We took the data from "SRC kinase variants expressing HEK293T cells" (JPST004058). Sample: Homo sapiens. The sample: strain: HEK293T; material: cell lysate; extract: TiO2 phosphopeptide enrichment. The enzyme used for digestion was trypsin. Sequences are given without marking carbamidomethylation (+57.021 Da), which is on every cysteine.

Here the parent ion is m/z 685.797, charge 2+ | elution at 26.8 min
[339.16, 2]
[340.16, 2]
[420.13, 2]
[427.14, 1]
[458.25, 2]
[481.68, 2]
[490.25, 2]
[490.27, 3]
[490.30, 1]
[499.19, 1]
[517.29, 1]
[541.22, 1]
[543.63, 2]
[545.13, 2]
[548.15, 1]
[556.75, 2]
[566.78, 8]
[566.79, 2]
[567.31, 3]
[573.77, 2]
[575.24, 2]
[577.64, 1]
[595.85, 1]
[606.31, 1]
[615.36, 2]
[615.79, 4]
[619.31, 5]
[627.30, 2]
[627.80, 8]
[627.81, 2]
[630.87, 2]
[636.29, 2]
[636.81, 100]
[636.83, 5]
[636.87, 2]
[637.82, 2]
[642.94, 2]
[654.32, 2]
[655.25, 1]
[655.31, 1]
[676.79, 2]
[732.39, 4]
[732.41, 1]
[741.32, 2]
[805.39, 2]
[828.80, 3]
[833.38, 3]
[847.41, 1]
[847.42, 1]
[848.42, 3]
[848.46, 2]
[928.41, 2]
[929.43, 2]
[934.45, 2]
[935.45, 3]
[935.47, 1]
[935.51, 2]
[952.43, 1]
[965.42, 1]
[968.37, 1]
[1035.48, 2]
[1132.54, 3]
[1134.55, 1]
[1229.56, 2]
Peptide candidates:
- AS(ph)PTSDIESVER: 0.99
Formula: C52H88N15O26P | Matched intensity: 57% | Bond coverage: 8 of 11 | Observed mass: 1369.579 Da | Order not shown by the fragments: A1-S2, V10-R12
Peak assignments: b4-H3PO4 = 339.16; y4 = 490.27; b6-H3PO4 = 541.22; y10²⁺ = 566.78; y5 = 619.31; precursor-H3PO4²⁺ = 636.81; b7-H3PO4 = 654.32; precursor-H2O²⁺ = 676.79; y6 = 732.39; y7 = 847.41; y8 = 934.45; b9 = 968.37; y9 = 1035.48; y10 = 1132.54